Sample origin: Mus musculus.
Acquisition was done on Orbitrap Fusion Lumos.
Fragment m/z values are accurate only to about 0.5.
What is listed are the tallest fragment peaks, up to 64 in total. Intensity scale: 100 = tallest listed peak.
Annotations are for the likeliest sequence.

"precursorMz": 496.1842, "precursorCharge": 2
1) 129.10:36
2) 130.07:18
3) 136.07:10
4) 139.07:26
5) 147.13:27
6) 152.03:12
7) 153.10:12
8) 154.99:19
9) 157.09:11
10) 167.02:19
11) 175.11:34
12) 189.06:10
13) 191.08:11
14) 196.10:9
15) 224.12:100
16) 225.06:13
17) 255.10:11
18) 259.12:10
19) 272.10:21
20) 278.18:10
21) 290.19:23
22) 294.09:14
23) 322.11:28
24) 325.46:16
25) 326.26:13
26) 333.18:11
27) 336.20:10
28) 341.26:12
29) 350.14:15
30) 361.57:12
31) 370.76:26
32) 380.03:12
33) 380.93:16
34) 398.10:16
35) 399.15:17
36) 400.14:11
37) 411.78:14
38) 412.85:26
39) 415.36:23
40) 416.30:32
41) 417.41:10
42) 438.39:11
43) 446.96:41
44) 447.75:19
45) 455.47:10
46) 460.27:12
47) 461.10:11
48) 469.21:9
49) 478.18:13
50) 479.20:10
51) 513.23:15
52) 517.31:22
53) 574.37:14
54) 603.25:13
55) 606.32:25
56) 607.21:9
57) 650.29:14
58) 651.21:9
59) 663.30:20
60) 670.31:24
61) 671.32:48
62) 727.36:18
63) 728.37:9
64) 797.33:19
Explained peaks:
147.13 y1
670.31 y6
727.36 y7
322.11 b3
129.10 y1-H2O
167.02 b2-H3PO4
224.12 b3-H3PO4
469.21 b6-H3PO4
294.09 y2 or a3
446.96 precursor-H3PO4(2+)
728.37 y7+i
Putative peptide: S(ph)PGGSTMM(ox)K
P(correct): 50%
Alternatives: S(ph)PGGSTM(ox)MK - 50%
These differ only in where the modification sits.
Protein match: Paralemmin-1 (Palm, Q9Z0P4); Location: 157-165; Organism: Mus musculus; Observed mass: 990.354 Da